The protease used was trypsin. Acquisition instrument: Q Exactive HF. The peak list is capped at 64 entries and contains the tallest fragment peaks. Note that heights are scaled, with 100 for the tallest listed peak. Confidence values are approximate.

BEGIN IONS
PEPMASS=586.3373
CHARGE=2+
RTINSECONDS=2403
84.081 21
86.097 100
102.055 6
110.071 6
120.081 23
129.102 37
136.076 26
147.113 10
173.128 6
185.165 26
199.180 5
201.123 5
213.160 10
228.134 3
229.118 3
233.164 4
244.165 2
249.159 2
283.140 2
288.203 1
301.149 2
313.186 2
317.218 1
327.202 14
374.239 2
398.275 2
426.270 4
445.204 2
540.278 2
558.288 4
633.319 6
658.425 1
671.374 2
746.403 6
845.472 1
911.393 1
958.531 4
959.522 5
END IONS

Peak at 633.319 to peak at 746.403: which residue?
The residue mass of leucine or isoleucine (L/I) is 113.084, which matches the gap of 113.084.

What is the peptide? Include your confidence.
IVNVLGSDGKLG
ID confidence: 99%
Close rivals: -

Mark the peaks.
  317.218 y3
  374.239 y4
  633.319 y7
  746.403 y8
  845.472 y9
  959.522 y10
  213.160 b2
  327.202 b3
  426.270 b4
  558.288 y6-H2O
  185.165 a2
  398.275 a4
  301.149 internal DGK
  313.186 internal VNV
  84.081 immonium K-NH3
  86.097 immonium L/I

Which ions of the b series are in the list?
b2, b3 and b4.

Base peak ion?
The signal at m/z 86.097 is annotated immonium L/I: the immonium ion of leucine or isoleucine.

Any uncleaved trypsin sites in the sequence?
Missed cleavages: 1; C-terminal to K10.

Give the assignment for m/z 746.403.
m/z 746.403 = y8; the last 8 residues (LGSDGKLG), charge 1+.